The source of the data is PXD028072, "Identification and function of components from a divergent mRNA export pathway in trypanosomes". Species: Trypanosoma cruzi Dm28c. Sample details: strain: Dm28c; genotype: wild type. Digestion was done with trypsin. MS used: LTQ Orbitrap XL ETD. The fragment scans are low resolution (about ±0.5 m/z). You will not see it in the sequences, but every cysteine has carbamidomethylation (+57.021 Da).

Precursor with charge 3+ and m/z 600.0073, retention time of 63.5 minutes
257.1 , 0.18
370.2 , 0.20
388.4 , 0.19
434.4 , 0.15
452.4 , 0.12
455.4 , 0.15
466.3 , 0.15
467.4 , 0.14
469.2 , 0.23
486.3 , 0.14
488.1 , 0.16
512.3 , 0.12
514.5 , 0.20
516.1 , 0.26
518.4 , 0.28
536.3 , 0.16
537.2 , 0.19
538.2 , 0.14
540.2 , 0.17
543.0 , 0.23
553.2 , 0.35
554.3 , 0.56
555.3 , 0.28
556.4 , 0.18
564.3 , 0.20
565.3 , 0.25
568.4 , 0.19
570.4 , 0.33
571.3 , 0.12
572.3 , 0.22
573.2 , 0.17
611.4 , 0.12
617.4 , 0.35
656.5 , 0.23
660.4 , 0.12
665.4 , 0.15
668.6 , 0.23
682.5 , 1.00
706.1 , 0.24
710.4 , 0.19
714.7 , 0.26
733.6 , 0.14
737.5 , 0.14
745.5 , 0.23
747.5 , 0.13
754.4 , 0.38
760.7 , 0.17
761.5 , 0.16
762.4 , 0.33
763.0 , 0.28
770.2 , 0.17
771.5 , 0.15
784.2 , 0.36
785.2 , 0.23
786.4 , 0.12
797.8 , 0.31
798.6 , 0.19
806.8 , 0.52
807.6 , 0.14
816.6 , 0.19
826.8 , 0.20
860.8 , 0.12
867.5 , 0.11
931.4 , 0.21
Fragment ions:
y4 516.1
y5 617.4
y6 745.5
y7 816.6
y8 931.4
y8++ 466.3
y12++ 665.4
y15++ 806.8
b3 257.1
b4 370.2
b5 469.2
b6 570.4
b8 754.4
b9 867.5
b9++ 434.4
b16++ 826.8
b6-NH3 553.2
b14++ or y13-H2O++ 706.1
b6 isotope 571.3
Candidate: NAALVTAILDAQTQQLK
Conf.: 0.99
Modified residues: none; Formula: C78H136N22O26; Precursor mass error: +0.3 ppm; Explained intensity: 32%; Cleavages seen: 12 of 16; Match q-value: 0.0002; Species: Trypanosoma cruzi; Observed mass: 1797.000 Da